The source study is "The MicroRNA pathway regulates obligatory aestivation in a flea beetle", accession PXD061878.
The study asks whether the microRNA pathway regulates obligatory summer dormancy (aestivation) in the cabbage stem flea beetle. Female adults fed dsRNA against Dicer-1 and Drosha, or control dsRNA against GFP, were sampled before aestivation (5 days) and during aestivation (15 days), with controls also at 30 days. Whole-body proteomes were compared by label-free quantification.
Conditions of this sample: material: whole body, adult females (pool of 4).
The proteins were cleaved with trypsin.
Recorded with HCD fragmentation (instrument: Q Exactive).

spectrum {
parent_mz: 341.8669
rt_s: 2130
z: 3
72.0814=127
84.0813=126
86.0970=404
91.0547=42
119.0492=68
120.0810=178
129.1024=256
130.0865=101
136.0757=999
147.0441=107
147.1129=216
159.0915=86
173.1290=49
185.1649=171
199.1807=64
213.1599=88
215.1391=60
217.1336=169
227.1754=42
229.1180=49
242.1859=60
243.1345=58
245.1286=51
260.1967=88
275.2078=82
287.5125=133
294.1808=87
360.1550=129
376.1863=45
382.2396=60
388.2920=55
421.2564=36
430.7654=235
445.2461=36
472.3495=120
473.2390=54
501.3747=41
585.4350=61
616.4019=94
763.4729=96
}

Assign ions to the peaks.
147.1129 -> y1 | 275.2078 -> y2 | 388.2920 -> y3 | 501.3747 -> y4 | 616.4019 -> y5 | 763.4729 -> y6 | 382.2396 -> y6^2 | 430.7654 -> y7^2 | 287.5125 -> y7^3 | 129.1024 -> y1-H2O | 130.0865 -> y1-NH3 | 199.1807 -> internal IL-CO | 217.1336 -> internal PF-CO | 227.1754 -> internal IL | 229.1180 -> internal DI | 242.1859 -> internal LK | 245.1286 -> internal PF | 360.1550 -> internal PFD | 376.1863 -> internal FDI | 473.2390 -> internal PFDI | 84.0813 -> K-NH3 immonium | 86.0970 -> L/I immonium | 120.0810 -> F immonium | 136.0757 -> Y immonium

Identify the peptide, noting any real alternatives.
1. YPFDILKK (confident)